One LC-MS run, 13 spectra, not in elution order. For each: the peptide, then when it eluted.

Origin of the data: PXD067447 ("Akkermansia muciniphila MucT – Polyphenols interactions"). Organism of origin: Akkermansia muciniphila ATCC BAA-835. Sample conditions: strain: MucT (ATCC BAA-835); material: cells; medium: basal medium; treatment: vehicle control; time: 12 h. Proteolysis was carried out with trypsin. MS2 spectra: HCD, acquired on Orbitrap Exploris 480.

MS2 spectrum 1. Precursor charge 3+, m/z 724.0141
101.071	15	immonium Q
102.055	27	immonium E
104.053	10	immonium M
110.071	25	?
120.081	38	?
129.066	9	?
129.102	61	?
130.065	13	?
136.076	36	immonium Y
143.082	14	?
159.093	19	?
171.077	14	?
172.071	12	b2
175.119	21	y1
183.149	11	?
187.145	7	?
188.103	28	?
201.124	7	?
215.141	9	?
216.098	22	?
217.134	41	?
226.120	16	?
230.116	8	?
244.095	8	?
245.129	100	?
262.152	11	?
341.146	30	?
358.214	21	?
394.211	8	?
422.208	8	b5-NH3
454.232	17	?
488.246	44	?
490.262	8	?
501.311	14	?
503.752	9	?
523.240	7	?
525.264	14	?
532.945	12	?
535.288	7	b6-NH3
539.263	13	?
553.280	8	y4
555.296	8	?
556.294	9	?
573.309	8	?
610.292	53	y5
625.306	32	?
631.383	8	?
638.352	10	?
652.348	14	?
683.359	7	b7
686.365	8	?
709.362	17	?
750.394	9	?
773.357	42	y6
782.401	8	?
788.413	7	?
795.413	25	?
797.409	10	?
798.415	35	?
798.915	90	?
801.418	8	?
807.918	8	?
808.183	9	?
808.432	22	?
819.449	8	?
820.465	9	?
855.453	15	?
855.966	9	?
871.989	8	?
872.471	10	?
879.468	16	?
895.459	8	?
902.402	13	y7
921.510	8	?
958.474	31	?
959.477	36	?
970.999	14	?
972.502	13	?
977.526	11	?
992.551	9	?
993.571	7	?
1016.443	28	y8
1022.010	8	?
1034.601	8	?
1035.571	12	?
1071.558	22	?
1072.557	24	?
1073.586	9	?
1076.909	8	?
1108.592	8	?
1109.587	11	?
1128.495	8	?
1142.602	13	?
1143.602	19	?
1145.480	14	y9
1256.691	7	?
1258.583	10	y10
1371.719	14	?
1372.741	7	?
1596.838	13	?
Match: NGGPILMTQLENEYGSYQR (confident, 99%)
Recorded at 38.5 min

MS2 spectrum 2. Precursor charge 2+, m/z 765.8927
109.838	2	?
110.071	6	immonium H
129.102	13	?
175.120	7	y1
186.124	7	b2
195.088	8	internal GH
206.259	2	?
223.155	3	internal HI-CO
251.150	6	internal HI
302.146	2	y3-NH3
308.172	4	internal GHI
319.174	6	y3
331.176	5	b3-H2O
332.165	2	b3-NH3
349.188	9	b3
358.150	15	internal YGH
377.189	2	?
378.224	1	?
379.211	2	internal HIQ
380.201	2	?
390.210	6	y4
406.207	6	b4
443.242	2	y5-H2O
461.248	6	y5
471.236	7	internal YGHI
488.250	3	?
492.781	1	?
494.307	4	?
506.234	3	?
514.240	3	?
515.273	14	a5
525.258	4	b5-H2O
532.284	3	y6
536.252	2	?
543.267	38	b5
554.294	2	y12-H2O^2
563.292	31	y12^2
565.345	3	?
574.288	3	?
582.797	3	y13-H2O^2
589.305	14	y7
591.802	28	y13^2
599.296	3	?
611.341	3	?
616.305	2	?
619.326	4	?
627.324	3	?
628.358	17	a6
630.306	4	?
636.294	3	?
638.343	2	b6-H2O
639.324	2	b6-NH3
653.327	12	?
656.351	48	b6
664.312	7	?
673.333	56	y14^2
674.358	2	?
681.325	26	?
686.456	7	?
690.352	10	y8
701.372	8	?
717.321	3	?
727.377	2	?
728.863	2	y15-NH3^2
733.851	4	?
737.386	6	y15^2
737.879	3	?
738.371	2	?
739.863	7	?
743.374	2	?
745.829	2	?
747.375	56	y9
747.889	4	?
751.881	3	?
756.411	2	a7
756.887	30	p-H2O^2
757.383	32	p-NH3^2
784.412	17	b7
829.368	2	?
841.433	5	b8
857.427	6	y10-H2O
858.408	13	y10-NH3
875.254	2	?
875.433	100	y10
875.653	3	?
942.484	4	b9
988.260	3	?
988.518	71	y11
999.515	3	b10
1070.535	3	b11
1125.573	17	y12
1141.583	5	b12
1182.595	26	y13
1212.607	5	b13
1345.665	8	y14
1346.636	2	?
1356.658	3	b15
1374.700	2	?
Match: GKYGHIQGTGAAAGSR (confident, 99%)
Recorded at 8.2 min

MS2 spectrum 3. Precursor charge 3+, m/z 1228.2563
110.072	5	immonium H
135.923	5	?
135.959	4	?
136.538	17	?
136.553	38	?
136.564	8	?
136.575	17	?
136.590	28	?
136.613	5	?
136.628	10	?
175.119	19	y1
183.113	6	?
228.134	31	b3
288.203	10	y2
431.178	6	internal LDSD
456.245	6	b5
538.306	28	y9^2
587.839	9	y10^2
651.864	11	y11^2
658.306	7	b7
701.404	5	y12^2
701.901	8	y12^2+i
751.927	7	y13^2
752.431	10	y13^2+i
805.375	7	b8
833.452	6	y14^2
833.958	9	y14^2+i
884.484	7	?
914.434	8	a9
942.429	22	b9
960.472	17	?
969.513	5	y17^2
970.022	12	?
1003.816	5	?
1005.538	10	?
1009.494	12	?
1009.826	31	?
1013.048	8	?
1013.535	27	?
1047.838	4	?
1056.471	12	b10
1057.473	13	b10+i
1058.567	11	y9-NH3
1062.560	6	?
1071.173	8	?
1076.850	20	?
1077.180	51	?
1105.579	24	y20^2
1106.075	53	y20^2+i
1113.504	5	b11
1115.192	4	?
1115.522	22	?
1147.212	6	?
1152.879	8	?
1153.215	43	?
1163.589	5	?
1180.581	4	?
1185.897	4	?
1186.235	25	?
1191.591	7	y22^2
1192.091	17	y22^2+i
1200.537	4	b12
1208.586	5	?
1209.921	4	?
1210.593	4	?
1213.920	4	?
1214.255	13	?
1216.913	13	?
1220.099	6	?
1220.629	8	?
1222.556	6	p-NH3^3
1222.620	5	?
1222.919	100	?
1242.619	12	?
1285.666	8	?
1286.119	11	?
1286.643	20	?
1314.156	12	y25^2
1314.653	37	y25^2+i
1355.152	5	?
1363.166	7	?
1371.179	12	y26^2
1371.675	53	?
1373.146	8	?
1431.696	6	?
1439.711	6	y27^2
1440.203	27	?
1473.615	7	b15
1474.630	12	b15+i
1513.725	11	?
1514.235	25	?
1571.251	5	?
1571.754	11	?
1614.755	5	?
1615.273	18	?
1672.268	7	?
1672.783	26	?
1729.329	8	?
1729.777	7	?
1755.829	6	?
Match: GAVLDSDFHNGSTGDSNAGNTYTVQVPSRGNYILR (confident, 99%)
Recorded at 28.7 min

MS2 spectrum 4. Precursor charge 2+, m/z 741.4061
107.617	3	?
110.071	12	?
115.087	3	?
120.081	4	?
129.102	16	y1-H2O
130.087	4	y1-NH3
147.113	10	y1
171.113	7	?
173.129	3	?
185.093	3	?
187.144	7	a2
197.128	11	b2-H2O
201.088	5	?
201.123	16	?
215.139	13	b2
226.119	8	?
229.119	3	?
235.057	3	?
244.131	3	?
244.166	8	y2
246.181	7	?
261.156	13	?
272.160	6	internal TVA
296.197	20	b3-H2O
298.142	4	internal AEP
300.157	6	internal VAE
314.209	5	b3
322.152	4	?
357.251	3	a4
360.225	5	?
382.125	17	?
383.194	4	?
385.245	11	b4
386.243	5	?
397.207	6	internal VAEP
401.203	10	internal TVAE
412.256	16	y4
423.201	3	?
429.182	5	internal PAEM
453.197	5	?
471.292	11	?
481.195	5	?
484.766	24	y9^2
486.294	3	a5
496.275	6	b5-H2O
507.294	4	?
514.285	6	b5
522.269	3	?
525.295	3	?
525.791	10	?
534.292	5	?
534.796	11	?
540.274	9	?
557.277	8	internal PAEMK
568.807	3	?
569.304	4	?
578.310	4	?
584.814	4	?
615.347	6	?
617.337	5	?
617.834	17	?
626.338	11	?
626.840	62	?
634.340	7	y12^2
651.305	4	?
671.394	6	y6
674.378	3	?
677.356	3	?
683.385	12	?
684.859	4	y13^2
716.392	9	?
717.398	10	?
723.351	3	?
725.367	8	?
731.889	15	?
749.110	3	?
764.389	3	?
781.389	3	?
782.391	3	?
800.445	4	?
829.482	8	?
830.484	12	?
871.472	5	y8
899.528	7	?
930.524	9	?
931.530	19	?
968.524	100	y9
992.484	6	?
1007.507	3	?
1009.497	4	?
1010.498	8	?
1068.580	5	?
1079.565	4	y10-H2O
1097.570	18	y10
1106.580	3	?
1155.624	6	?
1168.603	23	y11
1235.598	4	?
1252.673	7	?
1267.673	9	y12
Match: ITVAEPAEMKPAPK (confident, 99%)
Recorded at 17.3 min

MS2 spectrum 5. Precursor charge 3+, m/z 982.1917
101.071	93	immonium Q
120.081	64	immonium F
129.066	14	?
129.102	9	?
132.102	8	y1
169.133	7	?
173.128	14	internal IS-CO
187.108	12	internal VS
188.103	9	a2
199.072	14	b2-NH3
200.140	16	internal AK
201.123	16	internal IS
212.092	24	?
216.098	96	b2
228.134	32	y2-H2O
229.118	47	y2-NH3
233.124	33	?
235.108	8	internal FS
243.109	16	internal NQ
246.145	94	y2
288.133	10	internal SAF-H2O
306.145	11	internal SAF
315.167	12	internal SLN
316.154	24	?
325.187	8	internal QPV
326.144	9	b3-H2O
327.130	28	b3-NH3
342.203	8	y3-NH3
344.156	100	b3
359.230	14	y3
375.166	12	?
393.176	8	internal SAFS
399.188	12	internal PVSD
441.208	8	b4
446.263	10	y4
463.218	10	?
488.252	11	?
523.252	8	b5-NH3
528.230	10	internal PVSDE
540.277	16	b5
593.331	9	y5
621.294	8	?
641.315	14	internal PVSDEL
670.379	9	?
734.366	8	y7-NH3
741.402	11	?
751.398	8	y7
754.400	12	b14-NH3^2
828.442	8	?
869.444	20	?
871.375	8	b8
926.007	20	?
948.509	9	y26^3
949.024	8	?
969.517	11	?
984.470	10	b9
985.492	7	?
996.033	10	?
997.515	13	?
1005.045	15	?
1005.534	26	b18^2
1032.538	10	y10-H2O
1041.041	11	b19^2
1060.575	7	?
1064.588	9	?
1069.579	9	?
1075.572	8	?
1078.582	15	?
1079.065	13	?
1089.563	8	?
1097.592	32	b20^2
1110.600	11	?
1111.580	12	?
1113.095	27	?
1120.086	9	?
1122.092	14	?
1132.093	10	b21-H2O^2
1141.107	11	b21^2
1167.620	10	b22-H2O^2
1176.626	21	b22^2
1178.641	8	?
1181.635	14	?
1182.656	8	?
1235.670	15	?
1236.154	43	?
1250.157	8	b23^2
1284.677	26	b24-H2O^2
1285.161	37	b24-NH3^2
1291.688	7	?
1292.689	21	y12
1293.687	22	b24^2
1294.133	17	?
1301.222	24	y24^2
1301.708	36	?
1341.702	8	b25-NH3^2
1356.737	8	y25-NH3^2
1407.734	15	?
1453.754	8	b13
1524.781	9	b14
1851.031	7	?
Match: TNQPVSDELLDKIAKEIDAISAFSLNL (confident, 99%)
Recorded at 56.7 min

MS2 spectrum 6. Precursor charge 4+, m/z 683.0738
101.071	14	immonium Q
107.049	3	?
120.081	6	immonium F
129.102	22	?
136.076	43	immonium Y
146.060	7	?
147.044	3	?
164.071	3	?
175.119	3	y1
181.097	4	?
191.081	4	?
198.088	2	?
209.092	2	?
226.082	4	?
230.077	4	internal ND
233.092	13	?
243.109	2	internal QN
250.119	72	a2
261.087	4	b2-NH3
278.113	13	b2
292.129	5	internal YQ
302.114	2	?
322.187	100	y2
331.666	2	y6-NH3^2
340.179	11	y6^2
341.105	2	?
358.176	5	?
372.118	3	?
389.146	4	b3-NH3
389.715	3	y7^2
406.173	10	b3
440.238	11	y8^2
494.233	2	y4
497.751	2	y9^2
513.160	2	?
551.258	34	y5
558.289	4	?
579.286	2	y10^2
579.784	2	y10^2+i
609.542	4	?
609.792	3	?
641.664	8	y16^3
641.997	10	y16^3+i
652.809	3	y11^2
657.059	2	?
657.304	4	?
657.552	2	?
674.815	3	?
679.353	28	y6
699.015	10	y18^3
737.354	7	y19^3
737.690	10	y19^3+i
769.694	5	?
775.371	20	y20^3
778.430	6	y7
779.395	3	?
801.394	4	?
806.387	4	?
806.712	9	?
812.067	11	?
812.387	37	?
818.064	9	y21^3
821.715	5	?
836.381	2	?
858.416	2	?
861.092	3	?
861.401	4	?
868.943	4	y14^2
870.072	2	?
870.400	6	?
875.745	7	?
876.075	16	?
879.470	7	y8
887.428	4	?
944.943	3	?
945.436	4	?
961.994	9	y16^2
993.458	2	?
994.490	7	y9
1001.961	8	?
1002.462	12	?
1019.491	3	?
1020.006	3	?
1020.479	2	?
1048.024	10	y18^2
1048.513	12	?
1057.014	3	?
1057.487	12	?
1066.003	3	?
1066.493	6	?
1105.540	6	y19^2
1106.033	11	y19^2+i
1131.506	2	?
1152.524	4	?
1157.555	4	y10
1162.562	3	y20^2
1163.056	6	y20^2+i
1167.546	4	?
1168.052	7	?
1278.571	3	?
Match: NYQNDGDSVYRLFYDTVKGGDFR (confident, 99%)
Recorded at 42.2 min

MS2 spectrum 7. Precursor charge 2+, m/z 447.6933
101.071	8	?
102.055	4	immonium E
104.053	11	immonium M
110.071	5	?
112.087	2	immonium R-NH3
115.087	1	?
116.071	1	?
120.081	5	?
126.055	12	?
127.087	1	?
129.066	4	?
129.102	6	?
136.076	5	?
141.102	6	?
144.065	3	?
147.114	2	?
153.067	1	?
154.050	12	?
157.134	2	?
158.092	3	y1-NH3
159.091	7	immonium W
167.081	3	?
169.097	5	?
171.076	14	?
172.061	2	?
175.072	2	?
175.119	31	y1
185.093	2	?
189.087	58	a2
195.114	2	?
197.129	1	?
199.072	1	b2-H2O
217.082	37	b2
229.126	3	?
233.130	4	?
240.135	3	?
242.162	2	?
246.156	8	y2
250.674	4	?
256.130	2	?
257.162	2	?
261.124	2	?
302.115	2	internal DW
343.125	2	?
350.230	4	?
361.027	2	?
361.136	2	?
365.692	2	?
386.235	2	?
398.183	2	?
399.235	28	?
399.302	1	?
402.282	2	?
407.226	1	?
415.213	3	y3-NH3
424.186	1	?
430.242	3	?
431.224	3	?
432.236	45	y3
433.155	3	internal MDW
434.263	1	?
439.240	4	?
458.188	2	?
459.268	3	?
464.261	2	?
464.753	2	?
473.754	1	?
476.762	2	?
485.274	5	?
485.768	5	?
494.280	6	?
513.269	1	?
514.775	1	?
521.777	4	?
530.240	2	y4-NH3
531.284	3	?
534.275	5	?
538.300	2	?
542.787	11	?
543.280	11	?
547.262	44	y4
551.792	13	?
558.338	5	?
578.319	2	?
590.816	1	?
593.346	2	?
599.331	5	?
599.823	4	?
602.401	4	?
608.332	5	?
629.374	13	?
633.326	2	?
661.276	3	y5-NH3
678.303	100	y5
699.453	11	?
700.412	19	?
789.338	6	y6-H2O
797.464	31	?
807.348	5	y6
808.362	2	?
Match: SEMDWAR (confident, 99%)
Recorded at 21.0 min

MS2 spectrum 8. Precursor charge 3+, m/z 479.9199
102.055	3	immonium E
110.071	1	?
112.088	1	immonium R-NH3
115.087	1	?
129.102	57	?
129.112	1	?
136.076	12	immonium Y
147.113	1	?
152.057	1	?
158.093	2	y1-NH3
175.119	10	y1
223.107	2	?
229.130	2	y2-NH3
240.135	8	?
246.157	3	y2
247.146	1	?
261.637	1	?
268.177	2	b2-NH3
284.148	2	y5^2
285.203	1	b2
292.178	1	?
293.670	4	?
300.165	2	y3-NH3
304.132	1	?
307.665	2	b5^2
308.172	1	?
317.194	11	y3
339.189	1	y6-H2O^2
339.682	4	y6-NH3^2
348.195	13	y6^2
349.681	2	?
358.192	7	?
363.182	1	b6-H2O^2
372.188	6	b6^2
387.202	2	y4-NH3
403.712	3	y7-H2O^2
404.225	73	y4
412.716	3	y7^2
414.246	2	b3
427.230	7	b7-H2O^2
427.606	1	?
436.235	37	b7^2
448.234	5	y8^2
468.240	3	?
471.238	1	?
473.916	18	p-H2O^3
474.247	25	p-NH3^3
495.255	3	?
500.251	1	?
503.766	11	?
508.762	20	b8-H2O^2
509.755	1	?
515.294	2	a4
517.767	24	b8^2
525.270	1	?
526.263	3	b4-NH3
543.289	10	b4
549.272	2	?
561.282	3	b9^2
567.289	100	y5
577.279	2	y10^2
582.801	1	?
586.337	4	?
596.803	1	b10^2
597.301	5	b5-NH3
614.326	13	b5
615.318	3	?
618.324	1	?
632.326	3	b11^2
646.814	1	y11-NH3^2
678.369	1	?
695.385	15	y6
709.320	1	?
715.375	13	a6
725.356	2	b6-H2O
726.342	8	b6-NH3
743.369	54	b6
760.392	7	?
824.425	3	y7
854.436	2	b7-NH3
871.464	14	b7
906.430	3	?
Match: KREEAEKYSAAR (confident, 99%)
Recorded at 6.9 min

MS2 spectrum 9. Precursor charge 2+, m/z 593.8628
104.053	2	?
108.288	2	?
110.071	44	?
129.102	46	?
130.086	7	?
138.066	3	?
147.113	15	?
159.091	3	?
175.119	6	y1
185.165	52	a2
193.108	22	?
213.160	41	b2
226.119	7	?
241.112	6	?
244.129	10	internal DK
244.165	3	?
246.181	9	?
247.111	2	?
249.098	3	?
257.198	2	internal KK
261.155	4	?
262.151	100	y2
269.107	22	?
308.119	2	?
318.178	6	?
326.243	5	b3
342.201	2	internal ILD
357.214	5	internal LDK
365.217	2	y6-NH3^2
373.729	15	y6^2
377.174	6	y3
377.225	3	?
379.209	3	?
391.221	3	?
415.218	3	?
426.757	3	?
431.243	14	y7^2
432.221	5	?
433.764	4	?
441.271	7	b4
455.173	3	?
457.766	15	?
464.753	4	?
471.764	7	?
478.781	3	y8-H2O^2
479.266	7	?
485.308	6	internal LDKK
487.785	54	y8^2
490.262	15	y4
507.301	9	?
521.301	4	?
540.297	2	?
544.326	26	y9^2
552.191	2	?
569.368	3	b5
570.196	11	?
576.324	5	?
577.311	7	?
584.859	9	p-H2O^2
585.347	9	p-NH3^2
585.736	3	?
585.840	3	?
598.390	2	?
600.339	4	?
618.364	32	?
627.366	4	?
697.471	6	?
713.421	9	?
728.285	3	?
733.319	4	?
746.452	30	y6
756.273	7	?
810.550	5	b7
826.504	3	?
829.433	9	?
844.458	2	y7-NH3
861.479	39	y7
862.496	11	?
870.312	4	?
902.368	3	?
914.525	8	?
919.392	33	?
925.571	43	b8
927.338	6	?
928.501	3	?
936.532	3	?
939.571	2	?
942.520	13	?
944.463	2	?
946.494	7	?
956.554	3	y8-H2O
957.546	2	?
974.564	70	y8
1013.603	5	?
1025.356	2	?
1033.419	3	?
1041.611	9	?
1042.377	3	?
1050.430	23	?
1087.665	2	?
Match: VILDKKIDSR (confident, 99%)
Likely co-fragmented peptide: HMGEDWNGNK, charge 2, m/z 594.25; its peaks: y1 147.113, y2 261.155, b2 269.107, y3 318.178, y4 432.221, b4 455.173, b5 570.196, b6 756.273, y8 919.392, b8 927.338, y9 1050.430
Recorded at 11.1 min

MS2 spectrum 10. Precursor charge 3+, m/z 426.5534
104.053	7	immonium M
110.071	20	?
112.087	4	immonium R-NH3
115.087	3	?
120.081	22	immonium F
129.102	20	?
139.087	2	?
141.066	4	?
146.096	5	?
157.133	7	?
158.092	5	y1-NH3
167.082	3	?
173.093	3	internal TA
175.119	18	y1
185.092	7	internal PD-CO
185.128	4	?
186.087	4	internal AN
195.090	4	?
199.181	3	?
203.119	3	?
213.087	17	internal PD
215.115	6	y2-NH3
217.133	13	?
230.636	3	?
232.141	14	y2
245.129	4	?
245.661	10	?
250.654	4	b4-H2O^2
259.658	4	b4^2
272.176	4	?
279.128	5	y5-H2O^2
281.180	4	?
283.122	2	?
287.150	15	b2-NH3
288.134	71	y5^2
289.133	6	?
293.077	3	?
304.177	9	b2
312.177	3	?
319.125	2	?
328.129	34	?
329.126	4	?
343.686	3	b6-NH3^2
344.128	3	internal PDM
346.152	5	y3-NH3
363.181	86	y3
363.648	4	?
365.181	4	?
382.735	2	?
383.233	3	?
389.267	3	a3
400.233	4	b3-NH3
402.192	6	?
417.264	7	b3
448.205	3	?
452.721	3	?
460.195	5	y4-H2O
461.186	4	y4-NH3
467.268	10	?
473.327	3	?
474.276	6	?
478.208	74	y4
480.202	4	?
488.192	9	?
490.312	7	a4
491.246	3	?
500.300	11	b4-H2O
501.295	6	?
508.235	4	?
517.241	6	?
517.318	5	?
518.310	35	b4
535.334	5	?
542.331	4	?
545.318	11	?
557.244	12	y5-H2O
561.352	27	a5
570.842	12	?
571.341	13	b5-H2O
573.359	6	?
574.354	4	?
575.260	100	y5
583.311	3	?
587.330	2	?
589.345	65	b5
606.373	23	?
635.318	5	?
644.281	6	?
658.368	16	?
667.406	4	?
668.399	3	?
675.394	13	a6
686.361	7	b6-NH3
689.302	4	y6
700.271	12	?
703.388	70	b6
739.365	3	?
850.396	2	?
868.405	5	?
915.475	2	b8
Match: FRLTANPDMGR (confident, 99%)
Recorded at 21.1 min

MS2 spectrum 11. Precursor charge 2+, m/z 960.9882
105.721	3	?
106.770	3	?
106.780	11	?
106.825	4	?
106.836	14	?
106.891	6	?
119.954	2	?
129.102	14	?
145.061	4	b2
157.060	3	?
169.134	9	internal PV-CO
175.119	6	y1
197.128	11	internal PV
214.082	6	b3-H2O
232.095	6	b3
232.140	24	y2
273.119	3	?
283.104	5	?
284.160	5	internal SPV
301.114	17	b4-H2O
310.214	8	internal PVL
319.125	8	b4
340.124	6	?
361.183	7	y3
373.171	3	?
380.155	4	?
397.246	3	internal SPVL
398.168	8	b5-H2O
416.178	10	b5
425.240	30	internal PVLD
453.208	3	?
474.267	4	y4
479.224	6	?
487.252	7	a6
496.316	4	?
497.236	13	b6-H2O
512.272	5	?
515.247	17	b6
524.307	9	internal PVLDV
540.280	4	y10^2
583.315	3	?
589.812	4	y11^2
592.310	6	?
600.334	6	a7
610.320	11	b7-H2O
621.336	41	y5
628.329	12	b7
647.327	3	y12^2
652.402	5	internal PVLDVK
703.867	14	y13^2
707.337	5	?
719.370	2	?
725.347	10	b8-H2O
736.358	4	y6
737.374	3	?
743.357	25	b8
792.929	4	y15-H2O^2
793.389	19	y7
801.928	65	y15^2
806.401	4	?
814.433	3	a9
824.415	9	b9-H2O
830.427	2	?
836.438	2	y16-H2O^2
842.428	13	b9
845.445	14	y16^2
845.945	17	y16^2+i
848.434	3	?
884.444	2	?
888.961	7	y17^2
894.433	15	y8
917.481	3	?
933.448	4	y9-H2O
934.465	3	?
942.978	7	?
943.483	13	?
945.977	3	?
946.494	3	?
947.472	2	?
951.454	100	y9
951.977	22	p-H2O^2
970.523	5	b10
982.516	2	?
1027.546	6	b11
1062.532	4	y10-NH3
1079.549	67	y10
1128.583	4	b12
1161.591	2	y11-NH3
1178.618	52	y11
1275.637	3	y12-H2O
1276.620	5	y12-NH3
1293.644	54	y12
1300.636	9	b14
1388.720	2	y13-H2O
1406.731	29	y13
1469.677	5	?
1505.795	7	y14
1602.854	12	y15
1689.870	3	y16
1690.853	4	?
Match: SGSSPVLDVKGTGDFLEGR (confident, 99%)
Recorded at 29.5 min

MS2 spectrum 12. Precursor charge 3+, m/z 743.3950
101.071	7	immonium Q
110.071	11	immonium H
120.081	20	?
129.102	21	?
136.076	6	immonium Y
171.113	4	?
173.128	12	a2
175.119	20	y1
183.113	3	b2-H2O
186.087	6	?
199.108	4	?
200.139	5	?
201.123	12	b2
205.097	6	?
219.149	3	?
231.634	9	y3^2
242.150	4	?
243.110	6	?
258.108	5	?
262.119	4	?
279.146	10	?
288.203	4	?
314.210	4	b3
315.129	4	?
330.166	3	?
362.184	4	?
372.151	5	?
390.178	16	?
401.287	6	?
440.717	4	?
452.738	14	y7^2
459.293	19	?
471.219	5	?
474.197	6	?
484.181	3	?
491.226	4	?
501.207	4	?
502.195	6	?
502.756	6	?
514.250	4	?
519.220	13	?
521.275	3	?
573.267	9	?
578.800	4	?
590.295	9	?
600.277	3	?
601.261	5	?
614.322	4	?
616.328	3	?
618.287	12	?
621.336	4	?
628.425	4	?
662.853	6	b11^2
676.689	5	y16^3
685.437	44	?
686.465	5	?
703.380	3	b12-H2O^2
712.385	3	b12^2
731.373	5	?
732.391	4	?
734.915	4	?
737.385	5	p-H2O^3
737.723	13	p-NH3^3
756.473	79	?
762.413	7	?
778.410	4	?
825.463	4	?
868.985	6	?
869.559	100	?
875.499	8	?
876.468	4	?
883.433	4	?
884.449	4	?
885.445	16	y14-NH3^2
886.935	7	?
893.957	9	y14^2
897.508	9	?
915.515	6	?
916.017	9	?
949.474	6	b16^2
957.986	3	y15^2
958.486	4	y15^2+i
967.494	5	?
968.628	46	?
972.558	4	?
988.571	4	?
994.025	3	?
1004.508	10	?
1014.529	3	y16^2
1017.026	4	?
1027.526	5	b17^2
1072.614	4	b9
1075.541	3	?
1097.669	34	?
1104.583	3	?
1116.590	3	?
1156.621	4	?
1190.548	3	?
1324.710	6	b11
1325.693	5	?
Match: SLLQPTRLYHDVVEDMRR (confident, 99%)
Likely co-fragmented peptide: FGGQEVIAGNIIIR, charge 2, m/z 743.92; its peaks: b2 205.097, b3 262.119, y2 288.203, b4 390.178, y3 401.287, b5 519.220, b6 618.287, y6 685.437, b7 731.373, y7 756.473, y8 869.559, y9 968.628, y10 1097.669
Recorded at 33.3 min

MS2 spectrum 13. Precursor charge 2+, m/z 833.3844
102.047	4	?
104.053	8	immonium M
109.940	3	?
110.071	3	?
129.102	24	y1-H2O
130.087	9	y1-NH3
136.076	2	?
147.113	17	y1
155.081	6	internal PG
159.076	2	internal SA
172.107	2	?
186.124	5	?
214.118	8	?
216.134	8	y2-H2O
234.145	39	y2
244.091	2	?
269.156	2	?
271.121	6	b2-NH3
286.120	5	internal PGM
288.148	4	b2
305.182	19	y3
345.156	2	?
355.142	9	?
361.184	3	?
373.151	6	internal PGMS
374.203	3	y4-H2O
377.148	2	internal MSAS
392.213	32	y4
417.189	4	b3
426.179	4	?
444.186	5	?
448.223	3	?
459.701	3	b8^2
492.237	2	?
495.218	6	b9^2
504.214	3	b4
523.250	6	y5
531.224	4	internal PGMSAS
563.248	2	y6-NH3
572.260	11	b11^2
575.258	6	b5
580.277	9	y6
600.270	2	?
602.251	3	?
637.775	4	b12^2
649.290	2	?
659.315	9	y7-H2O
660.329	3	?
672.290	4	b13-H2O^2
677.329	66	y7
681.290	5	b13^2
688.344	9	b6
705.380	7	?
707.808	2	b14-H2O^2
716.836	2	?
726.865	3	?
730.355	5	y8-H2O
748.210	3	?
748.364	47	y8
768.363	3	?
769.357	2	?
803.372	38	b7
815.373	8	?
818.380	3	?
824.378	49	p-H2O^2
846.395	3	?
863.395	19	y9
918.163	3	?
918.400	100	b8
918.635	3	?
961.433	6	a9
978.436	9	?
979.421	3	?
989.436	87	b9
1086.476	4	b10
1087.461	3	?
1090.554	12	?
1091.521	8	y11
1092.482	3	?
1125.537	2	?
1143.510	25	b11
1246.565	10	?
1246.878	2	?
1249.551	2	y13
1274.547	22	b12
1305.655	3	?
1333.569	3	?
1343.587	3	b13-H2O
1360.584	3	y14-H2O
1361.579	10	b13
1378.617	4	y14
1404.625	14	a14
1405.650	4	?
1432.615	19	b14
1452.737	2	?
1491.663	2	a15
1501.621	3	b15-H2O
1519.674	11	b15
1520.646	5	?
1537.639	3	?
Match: MRESALDDAPGMSASK (confident, 99%)
Recorded at 17.2 min